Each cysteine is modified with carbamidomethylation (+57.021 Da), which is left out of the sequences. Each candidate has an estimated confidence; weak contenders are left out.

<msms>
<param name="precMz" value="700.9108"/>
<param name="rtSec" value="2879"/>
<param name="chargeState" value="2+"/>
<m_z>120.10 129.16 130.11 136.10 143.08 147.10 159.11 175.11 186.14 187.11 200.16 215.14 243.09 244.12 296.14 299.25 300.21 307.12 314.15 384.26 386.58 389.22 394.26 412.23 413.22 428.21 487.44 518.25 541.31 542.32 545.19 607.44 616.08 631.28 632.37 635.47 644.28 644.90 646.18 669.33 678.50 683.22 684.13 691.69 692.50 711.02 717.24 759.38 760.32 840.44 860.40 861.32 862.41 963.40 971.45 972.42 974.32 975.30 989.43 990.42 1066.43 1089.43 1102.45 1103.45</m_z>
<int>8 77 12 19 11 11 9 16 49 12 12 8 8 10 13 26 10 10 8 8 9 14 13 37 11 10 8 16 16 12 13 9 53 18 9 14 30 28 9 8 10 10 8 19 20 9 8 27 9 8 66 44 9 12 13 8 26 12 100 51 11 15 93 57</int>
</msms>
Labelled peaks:
175.11  y1
389.22  y3
518.25  y4
631.28  y5
759.38  y6
860.40  y7
989.43  y8
1102.45  y9
616.08  y10^2
644.28  y11^2
299.25  b3
412.23  b4
541.31  b5
971.45  y8-18
394.26  b4-18
143.08  a2
384.26  a4
413.22  b4 isotope
632.37  y5 isotope
760.32  y6 isotope
861.32  y7 isotope
990.42  y8 isotope
1103.45  y9 isotope
Suggested sequence: IGKLETQIETLR
Assignment confidence: 99%
Alternative assignments: none found
Monoisotopic mass: 1399.8035 Da; Explained intensity: 56%; Cleavages seen: 10 of 11; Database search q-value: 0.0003; Protein match: Uncharacterized protein (A0A913WWE5)

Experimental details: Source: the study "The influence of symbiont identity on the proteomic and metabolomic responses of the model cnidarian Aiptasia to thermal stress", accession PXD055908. The biological material was derived from Exaiptasia diaphana. The sample: material: host tissue fraction (symbionts removed). Digestion was done with trypsin. Instrument and fragmentation method: Orbitrap Fusion Lumos, HCD. Fragment tolerance: 0.5 m/z.